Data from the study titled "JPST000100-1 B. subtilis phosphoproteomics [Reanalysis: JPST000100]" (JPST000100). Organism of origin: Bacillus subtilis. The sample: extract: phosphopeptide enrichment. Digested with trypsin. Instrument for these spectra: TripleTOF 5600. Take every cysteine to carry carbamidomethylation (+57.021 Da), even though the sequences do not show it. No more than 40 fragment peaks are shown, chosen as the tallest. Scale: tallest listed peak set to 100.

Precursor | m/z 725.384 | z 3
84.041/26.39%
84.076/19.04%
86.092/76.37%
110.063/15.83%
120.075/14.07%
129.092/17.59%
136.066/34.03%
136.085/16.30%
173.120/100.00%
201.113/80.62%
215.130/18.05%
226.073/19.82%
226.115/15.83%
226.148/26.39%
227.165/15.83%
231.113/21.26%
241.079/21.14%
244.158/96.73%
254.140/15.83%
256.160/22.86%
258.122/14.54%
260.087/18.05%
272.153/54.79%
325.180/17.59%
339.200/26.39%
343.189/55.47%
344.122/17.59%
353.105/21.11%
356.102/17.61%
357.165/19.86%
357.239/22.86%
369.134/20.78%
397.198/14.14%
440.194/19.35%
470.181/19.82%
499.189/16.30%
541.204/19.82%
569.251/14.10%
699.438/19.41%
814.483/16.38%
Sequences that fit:
  TVAAILENYQQEDGSVVIPK (0.60)
  none of these (0.40)
Peaks accounted for:
84.041/26.39% = ?
84.076/19.04% = ?
86.092/76.37% = ?
110.063/15.83% = ?
120.075/14.07% = ?
129.092/17.59% = ?
136.066/34.03% = ?
136.085/16.30% = ?
173.120/100.00% = ?
201.113/80.62% = ?
215.130/18.05% = ?
226.073/19.82% = ?
226.115/15.83% = ?
226.148/26.39% = ?
227.165/15.83% = ?
231.113/21.26% = ?
241.079/21.14% = ?
244.158/96.73% = ?
254.140/15.83% = ?
256.160/22.86% = ?
258.122/14.54% = ?
260.087/18.05% = ?
272.153/54.79% = ?
325.180/17.59% = ?
339.200/26.39% = ?
343.189/55.47% = ?
344.122/17.59% = ?
353.105/21.11% = ?
356.102/17.61% = ?
357.165/19.86% = ?
357.239/22.86% = ?
369.134/20.78% = ?
397.198/14.14% = ?
440.194/19.35% = ?
470.181/19.82% = ?
499.189/16.30% = ?
541.204/19.82% = ?
569.251/14.10% = ?
699.438/19.41% = y(7)+
814.483/16.38% = y(8)+